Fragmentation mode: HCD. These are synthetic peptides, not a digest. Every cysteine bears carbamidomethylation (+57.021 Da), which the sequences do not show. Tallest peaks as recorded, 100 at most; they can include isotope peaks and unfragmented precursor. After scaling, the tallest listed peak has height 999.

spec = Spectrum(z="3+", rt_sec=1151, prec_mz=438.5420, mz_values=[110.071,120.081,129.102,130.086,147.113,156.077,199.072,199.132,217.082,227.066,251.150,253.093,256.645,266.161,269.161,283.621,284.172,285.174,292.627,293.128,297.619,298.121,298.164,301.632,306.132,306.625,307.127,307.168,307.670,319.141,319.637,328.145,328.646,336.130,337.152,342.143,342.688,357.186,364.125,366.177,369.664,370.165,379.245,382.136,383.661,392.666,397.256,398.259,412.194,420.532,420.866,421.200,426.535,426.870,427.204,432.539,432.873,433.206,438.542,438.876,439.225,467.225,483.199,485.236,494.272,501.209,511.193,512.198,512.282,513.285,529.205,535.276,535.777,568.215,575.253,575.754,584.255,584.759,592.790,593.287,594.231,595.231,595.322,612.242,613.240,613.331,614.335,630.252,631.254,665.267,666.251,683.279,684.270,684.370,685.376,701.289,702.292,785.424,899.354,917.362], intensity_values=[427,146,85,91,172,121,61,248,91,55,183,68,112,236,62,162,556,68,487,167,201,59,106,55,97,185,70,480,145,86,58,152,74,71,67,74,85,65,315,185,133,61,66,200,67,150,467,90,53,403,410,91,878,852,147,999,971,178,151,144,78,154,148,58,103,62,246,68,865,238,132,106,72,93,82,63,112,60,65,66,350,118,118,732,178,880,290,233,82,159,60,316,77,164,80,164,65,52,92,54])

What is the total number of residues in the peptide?
Number of residues: 11.

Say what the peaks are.
y1 +K (147.113), y2 +H (284.172), y3 +I (397.256), y3++ (199.132), y4 +D (512.282), y4++ (256.645), y5 +T (613.331), y5++ (307.168), y6 +A (684.370), y6++ (342.688), y9++ +HFT (535.276), y9+++ (357.186), y10++ +D (592.790), b3 +EDH (382.136), b4 +F (529.205), b5 +T (630.252), b6 +A (701.289), b8 +TD (917.362), b10++ +IH (584.255), y1-H2O (129.102), y1-NH3 (130.086), y2-H2O (266.161), y3-H2O (379.245), y4-H2O (494.272), y5-H2O (595.322), y5-H2O++ (298.164), b2-H2O (227.066), b3-H2O (364.125), b4-H2O (511.193), b5-H2O (612.242), b5-H2O++ (306.625), b6-H2O (683.279), b6-H2O++ (342.143), b7-H2O++ (392.666), b8-H2O (899.354), b10-H2O++ (575.253), a2 (217.082), a4 (501.209), p-H2O+++ (432.539), p+++ (438.542), internal IH (251.150), internal DH (253.093), internal DIH (366.177), internal TDIH (467.225), Imm-H (110.071), Imm-F (120.081), y2 isotope (285.174), b5-H2O++ isotope (307.127), y5++ isotope (307.670), y3 isotope (398.259), p-H2O+++ isotope (432.873), p-H2O+++ 2nd isotope (433.206), p+++ isotope (438.876), b4-H2O isotope (512.198), y4 isotope (513.285), y9++ isotope (535.777), b10-H2O++ isotope (575.754), b10++ isotope (584.759), y10++ isotope (593.287), b5-H2O isotope (613.240), y5 isotope (614.335), b5 isotope (631.254), y6 isotope (685.376), b6 isotope (702.292)

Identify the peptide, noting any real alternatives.
EDHFTATDIHK [99%]